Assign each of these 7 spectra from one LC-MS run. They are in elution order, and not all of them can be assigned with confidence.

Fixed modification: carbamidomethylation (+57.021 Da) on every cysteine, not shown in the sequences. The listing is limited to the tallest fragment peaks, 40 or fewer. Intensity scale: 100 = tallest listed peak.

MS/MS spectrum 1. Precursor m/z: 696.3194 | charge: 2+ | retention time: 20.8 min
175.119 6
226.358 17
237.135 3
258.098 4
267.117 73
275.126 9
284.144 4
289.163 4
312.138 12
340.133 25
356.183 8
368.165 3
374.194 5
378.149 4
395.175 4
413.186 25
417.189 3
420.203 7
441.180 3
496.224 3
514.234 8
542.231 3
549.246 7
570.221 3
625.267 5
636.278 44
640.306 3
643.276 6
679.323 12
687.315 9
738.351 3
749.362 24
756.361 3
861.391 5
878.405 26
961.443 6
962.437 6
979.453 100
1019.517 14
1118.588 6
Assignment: (fo)-NTRNEISEMNR
Conf.: 0.85
Theoretical neutral mass: 1390.6259 Da
Backbone bonds with an ion: 7 of 10
Protein: Keratin, type II cytoskeletal 7 (KRT7, P08729)
Matched peaks:
175.119  y1
289.163  y2
420.203  y3
549.246  y4
636.278  y5
749.362  y6
878.405  y7
514.234  b4
643.276  b5
756.361  b6
496.224  b4-H2O
625.267  b5-H2O
738.351  b6-H2O
687.315  precursor-H2O^2

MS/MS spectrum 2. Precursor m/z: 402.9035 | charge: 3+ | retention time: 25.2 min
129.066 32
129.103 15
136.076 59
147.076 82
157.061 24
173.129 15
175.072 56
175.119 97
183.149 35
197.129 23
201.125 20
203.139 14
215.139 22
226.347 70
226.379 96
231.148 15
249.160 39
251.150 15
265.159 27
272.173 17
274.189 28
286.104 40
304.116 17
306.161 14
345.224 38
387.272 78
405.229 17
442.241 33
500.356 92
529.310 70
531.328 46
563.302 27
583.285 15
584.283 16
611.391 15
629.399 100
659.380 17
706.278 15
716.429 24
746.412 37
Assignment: PLLHSQSVGLR
Conf.: 0.99
Theoretical neutral mass: 1205.6881 Da
Backbone bonds with an ion: 6 of 10
Protein: Protein TANC2 (TANC2, Q9HCD6)
Matched peaks:
175.119  y1
345.224  y3
531.328  y5
659.380  y6
746.412  y7
442.241  y8^2
231.148  b4^2
183.149  a2

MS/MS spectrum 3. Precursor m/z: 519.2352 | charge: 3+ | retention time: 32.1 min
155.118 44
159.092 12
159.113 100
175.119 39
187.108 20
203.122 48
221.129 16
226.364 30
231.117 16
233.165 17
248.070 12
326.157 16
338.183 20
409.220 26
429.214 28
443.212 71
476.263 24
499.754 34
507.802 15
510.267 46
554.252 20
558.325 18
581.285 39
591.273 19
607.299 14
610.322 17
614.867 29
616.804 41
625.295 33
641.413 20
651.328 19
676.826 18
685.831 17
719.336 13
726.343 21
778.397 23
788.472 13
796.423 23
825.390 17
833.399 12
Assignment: SCVPSSFAQEESAR selected as M+1
Conf.: 0.65
Matched peaks:
175.119  y1
591.273  y5
719.336  y6
248.070  b2

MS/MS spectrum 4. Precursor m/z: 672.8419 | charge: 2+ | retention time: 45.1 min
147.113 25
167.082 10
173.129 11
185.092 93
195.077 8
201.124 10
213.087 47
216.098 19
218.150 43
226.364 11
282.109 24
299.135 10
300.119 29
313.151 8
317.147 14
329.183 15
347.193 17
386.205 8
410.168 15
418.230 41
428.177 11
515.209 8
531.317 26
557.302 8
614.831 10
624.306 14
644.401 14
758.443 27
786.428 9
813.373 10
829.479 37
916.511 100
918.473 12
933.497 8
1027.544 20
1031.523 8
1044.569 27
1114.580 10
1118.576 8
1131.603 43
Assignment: PENAFFLDHVR
Conf.: 0.60
Matched peaks:
786.428  y6
933.497  y7
1118.576  y9
624.306  y10^2
313.151  a3

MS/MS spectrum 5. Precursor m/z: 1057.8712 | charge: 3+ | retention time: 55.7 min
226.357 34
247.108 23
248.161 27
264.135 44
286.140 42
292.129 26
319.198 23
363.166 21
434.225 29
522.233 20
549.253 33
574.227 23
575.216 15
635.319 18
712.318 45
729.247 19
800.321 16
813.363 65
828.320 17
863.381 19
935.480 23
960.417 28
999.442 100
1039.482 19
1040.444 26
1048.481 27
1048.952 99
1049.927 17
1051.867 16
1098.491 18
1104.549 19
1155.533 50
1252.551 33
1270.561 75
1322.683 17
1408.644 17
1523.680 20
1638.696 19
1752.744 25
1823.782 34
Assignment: VADLEQENALLKDEKEQLNNQILCQSK selected as M+1
Conf.: 0.40
Could also be: VADLEQEN(deam)ALLKDEKEQLNNQILCQSK (0.15)
Deamidation and a 13C precursor both add about 1 Da.
Matched peaks under the best match:
522.233  y4
635.319  y5
1104.549  y9
286.140  b3
1051.867  precursor-NH3^3

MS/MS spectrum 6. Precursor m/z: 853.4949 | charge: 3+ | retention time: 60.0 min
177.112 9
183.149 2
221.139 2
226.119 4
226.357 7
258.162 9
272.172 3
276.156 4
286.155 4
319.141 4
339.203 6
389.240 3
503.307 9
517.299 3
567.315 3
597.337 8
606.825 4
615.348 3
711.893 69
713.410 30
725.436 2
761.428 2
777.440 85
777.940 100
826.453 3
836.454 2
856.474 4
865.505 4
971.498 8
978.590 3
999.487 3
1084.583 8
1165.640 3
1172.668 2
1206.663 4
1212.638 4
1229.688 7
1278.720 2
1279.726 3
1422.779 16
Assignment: WKVGIPSDPLVSIGALISKAHLEK
Conf.: 0.50
Matched peaks:
276.156  y2
389.240  y3
597.337  y5
725.436  y6
1279.726  b12
865.505  b17-NH3^2

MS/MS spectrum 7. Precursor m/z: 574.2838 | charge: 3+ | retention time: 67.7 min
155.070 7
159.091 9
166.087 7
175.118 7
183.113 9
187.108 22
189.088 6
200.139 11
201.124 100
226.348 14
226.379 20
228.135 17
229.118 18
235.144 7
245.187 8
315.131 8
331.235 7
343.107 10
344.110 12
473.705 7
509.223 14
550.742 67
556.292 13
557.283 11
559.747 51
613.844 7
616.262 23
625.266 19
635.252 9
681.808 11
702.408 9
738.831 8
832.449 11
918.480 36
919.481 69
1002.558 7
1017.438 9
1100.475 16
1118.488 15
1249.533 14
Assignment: TSGHDHPDVATMLNIL
Conf.: 0.99
Theoretical neutral mass: 1719.8250 Da
Backbone bonds with an ion: 8 of 15
Cleavage: one end was not made by the enzyme
Matched peaks:
245.187  y2
189.088  b2
635.252  b6
473.705  b9^2
1017.438  b10
509.223  b10^2
1118.488  b11
559.747  b11^2
1249.533  b12
625.266  b12^2
681.808  b13^2
738.831  b14^2
1100.475  b11-H2O
550.742  b11-H2O^2
616.262  b12-H2O^2

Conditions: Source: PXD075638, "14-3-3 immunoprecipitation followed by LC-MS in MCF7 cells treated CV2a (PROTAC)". Sample organism: Homo sapiens. The study tests whether a molecular glue-based PROTAC (CV2a), linking a 14-3-3/ERα stabilizer to a VHL ligand, stabilizes the 14-3-3/ERα complex in cells. MCF7 cells were treated with vehicle (DMSO) or 10 µM CV2a for 6 or 24 h, and endogenous 14-3-3 was immunoprecipitated and its interactors were profiled by label-free LC-MS/MS. Digestion protease: trypsin. The fragmentation method was HCD, and the measurements were made on Orbitrap Exploris 480.